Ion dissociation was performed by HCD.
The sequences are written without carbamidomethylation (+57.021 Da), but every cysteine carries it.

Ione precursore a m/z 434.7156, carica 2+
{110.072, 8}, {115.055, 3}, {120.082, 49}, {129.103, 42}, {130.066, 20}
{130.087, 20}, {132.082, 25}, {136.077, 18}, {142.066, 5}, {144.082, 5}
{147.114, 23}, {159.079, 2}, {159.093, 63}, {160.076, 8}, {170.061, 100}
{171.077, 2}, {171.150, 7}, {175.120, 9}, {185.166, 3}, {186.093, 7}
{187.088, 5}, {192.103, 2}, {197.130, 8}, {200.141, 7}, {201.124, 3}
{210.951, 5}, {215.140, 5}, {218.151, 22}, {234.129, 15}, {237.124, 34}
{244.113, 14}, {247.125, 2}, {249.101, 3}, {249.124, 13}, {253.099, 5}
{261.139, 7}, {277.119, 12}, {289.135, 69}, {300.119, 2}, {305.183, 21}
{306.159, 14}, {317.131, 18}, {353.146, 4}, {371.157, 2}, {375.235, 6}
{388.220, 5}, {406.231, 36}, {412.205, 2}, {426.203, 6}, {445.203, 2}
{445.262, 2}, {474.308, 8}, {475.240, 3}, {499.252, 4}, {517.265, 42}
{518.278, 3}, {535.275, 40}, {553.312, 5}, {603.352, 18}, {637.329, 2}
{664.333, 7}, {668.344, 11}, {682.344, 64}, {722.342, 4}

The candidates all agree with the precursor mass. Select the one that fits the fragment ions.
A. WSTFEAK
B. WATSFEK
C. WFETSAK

Choice C, WFETSAK. b and y ion matches: 3 for A, 3 for B and 6 for C.

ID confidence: 99%
Annotated peaks: y6 at 682.34, imm. W at 159.09, imm. F at 120.08, y5-H2O at 517.27, y1-H2O at 129.10, y5 at 535.28, y4 at 406.23, y1 at 147.11, y2 at 218.15, y3 at 305.18, y1-NH3 at 130.09, a2 at 306.16, FE-CO internal at 249.12, FE internal at 277.12, y6-H2O at 664.33, y2-H2O at 200.14, p-NH3++ at 426.20, y4-H2O at 388.22, y2-NH3 at 201.12